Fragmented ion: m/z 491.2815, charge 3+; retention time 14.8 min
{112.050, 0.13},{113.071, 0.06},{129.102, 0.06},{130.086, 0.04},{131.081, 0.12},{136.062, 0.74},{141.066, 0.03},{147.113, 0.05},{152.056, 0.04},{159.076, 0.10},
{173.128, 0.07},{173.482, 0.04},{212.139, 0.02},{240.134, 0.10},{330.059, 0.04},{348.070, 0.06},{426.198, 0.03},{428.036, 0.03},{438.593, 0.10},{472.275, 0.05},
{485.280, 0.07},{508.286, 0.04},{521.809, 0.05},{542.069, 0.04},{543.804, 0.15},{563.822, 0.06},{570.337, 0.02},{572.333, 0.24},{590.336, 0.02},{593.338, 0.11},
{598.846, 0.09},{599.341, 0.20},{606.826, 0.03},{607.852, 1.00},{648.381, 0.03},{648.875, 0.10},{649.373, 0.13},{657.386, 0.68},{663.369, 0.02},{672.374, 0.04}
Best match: GTVATGRVERGQLK (probable)
Elemental formula: C61H110N22O20 | Calculated monoisotopic mass: 1470.8267 Da | Explained intensity: 67% | Bonds covered: 7 of 13 | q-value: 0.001 | Species: Alicyclobacillus acidoterrestris | Neutral mass: 1470.823 Da
Ion assignments: 129.10: y1-H2O, 130.09: y1-NH3, 131.08: a2, 141.07: b2-H2O, 147.11: y1, 159.08: b2, 240.13: b3-H2O, 438.59: y12+++, 472.28: y13+++, 485.28: precursor-H2O+++, 521.81: y9++, 563.82: y10-NH3++, 572.33: y10++, 598.85: y11-H2O++, 599.34: y11-NH3++, 606.83: b12++, 607.85: y11++, 648.38: y12-H2O++, 648.88: y12-NH3++, 649.37: y12-NH3++ iso1, 657.39: y12++, 663.37: b13++

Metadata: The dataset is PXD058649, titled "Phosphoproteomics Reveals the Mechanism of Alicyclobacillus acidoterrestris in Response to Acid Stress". Organism(s): Alicyclobacillus acidoterrestris. Experimental condition: material: cells; medium: AAM medium. The sample was digested using trypsin. Instrument: Q Exactive HF (fragmentation by HCD).